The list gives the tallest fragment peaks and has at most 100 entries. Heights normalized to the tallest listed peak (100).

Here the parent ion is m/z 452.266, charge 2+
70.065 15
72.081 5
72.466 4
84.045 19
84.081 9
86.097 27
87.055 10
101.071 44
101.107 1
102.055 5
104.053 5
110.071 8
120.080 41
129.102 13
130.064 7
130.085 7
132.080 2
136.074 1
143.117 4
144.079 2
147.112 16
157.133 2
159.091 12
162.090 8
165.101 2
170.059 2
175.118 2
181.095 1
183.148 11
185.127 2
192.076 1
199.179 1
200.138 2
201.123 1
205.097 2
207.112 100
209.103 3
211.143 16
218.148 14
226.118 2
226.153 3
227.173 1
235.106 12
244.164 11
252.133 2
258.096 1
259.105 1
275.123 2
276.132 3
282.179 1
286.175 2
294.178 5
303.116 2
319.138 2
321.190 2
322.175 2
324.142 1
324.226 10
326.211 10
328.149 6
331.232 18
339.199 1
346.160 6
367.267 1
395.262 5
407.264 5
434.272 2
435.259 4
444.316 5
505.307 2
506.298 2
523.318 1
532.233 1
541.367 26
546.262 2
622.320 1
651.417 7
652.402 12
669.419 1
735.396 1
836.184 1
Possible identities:
1. SFQPILAK (0.99)
PTMs: none
Intensity explained: 71%
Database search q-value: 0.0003
Source protein: Anthranilate phosphoribosyltransferase (trpD, A0A0K2G7C8)
Residues: 2-9
Taxon: Nitrospira moscoviensis
Precursor neutral mass: 902.517 Da
Order not fixed by the main ion series: S1-F2
What each peak is: imm. P 70.07, imm. Q-NH3 84.05, imm. K-NH3 84.08, imm. L/I 86.10, imm. Q 101.07, imm. K 101.11, imm. F 120.08, y1-H2O 129.10, y1-NH3 130.09, y1 147.11, int. LA-CO 157.13, int. PI-CO 183.15, int. LA 185.13, int. IL-CO 199.18, y2-H2O 200.14, y2-NH3 201.12, a2 207.11, int. PI 211.14, y2 218.15, int. QP 226.12, int. IL 227.17, b2 235.11, int. FQ 276.13, int. PIL 324.23, y3 331.23, int. QPI 339.20, int. PILA 395.26, y4 444.32, y5 541.37, y6-NH3 652.40, y6 669.42

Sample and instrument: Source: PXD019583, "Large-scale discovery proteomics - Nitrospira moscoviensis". The material is from Nitrospira moscoviensis. Digestion protease: trypsin. The data come from Q Exactive.